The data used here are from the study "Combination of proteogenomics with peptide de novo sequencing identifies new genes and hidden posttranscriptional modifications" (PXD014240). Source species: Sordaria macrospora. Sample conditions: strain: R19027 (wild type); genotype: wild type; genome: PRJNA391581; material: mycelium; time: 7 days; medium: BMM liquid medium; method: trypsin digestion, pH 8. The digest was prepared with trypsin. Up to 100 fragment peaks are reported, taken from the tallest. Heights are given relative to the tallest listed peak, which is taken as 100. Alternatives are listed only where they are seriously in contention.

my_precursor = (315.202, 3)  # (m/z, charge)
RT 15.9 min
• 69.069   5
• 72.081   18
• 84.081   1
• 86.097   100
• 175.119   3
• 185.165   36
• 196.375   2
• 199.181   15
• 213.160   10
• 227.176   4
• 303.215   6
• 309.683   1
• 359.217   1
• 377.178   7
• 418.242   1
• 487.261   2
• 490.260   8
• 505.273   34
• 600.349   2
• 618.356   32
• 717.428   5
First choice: IIVLSDRK (prob. 0.99)
Chemical formula: C42H78N12O12
Intensity explained: 92%
Cleavages seen: 5 of 7
Protein match: Glutamate synthase [NADH] (SMACR_02431, A0A8S8ZNE8)
Protein positions: 680-687
Organism: Sordaria macrospora
Neutral mass: 942.584 Da
Peak identities: imm. V 72.08 | imm. K-NH3 84.08 | imm. L/I 86.10 | IV-CO internal 185.17 | a2 199.18 | IV internal 213.16 | b2 227.18 | y2 303.22 | y5 2+ 309.68 | y6 2+ 359.22 | y3 418.24 | y4-H2O 487.26 | y4 505.27 | y5-H2O 600.35 | y5 618.36 | y6 717.43